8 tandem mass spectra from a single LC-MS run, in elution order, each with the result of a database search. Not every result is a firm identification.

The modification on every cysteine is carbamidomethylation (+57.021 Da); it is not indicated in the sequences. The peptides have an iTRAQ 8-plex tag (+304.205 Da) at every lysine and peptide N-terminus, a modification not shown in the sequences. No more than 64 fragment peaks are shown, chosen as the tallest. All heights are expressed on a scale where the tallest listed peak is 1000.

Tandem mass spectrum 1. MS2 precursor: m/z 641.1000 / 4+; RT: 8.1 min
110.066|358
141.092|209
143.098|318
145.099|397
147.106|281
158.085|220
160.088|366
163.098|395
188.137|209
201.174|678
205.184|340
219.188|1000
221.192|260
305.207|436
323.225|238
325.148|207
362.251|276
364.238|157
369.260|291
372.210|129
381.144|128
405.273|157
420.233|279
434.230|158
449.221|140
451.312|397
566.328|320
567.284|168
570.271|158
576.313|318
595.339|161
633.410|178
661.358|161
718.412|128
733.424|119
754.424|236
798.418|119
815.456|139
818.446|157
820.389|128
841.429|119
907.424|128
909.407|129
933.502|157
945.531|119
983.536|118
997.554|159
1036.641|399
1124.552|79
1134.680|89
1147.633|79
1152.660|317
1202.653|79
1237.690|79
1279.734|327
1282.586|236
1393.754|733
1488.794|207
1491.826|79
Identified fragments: 369.260 [b1^2+], 451.312 [y1], 798.418 [y4], 820.389 [y11^2+], 1036.641 [b4], 1279.734 [b6], 1393.754 [b7]
Peptide call: KANNDQNLQETMDK
Est. probability: 0.60
Also possible: anything else, probability 0.40
Measured neutral mass: 2560.371 Da

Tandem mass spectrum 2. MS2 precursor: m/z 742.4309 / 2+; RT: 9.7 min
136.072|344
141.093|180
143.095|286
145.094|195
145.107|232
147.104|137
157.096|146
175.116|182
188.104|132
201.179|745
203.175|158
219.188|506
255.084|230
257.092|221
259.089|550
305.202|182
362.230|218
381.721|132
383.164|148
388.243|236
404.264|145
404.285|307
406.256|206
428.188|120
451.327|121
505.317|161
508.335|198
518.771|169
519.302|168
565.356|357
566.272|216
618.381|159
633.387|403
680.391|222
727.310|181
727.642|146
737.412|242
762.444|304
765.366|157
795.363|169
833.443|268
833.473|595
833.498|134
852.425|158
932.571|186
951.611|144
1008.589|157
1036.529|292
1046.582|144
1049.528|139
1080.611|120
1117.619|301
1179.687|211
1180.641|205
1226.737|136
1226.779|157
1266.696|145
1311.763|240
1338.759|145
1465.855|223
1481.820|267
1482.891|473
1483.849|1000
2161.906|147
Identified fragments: 381.721 [y5-17^2+], 404.285 [b1], 451.327 [y1], 508.335 [y2], 519.302 [b2], 565.356 [y3], 618.381 [b3], 680.391 [y4], 762.444 [y5-17]
Peptide call: VDVSVDGGK
Est. probability: 0.90
Bonds covered: 7 of 8; Measured neutral mass: 1482.847 Da

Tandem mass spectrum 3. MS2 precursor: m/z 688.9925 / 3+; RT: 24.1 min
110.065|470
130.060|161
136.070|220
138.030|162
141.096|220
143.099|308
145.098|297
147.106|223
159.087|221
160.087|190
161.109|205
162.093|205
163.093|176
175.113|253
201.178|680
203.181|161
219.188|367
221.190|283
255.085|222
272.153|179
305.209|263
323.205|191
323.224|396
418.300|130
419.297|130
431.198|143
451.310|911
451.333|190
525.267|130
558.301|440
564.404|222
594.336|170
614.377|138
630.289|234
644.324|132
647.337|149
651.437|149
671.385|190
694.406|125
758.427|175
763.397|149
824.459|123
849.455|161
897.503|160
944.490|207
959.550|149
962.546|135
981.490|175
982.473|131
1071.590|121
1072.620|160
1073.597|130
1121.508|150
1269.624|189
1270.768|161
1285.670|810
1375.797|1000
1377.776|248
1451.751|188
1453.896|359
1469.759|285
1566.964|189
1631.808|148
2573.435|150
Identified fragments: 418.300 [b1], 558.301 [y5], 671.385 [y6], 758.427 [y7], 763.397 [b4], 944.490 [y8], 1121.508 [b7]
Peptide call: IDDDDDQWSIPSAQR
Est. probability: 0.55
Also possible: anything else, probability 0.45
Measured neutral mass: 2063.956 Da

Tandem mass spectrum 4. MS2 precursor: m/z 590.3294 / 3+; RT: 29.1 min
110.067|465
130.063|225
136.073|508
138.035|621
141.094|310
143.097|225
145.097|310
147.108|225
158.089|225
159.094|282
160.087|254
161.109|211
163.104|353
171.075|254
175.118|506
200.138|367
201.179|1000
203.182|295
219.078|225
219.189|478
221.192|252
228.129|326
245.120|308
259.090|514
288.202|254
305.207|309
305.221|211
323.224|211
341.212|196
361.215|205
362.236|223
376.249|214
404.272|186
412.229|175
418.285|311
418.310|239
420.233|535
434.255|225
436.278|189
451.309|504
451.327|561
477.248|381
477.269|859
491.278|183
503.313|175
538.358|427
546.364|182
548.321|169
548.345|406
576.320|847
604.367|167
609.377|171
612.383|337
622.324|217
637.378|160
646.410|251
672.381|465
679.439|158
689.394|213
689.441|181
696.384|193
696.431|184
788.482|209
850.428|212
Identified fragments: 175.118 [y1], 434.255 [b1], 491.278 [b2], 612.383 [y5], 622.324 [b3], 850.428 [b5]
Peptide call: EGMLDLGHPLLNR
Est. probability: 0.65
Also possible: anything else, probability 0.35
Measured neutral mass: 1767.966 Da

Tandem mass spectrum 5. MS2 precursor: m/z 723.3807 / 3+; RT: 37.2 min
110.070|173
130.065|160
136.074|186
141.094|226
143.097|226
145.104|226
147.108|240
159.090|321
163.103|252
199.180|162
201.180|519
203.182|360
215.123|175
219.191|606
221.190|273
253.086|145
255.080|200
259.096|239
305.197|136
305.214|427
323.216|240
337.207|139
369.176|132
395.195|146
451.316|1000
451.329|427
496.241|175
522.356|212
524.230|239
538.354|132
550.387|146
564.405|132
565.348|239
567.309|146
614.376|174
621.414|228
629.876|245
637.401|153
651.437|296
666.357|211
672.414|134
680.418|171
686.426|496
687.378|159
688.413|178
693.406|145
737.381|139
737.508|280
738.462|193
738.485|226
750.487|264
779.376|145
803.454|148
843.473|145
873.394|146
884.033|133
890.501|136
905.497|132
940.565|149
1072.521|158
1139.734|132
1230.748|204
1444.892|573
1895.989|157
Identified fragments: -
Peptide call: none found
Measured neutral mass: 2167.120 Da

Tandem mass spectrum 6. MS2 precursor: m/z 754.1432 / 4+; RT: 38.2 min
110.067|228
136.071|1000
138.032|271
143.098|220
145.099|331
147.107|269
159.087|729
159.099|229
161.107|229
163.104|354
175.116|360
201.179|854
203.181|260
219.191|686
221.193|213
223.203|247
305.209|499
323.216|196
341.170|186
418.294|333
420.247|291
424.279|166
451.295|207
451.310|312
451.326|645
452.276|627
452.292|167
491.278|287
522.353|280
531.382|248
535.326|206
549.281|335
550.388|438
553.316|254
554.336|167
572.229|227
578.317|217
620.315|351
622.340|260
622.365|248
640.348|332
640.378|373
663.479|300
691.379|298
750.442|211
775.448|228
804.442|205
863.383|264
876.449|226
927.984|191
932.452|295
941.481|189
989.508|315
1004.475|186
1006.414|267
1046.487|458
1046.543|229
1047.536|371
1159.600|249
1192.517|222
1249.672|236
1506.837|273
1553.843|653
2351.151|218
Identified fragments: 424.279 [a1], 451.326 [y1], 452.276 [b1], 535.326 [b2-18], 550.388 [y2], 622.340 [b3-18], 663.479 [y3], 927.984 [y12^2+], 932.452 [b5], 1159.600 [b8], 1553.843 [y10]
Peptide call: FTSYEGGLWDYRPGCQELVK
Est. probability: 0.90
Bonds covered: 7 of 19; Measured neutral mass: 3012.544 Da

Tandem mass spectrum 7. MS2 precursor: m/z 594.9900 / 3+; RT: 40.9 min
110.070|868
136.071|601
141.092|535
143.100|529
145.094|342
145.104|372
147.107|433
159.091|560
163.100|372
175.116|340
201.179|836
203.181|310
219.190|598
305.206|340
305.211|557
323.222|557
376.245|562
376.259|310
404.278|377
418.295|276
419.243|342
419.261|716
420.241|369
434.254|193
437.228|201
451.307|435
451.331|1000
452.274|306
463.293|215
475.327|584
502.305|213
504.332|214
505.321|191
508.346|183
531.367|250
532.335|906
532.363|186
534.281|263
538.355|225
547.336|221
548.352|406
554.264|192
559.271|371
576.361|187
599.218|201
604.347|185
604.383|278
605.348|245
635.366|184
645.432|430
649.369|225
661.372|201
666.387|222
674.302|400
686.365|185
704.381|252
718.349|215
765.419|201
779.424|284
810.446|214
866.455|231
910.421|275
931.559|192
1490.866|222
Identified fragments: -
Peptide call: unidentified
Measured neutral mass: 1781.948 Da

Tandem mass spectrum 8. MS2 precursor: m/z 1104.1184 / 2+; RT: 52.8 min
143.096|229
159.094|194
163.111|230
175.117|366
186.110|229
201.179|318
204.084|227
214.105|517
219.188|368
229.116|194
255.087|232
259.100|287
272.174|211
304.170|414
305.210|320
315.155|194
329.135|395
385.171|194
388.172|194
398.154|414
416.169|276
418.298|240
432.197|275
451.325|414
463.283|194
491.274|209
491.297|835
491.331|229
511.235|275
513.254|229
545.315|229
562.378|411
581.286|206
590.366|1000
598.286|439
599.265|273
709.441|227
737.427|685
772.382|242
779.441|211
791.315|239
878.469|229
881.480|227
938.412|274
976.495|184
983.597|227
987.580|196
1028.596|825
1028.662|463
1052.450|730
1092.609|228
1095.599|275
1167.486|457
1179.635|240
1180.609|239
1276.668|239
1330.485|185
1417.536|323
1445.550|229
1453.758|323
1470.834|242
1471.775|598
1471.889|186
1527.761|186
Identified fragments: -
Peptide call: unknown
Measured neutral mass: 2206.222 Da

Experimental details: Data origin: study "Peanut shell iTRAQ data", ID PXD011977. In terms of species, the sample is from Arachis hypogaea. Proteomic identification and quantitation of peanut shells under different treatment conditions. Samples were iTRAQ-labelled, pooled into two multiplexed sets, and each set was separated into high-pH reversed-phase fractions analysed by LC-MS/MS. The sample: run type: fraction series; material: shell; extract: high-pH reversed-phase peptide fraction; itraq channels: mixed treatment conditions. The peptides result from digestion with trypsin. MS instrument: TripleTOF 5600.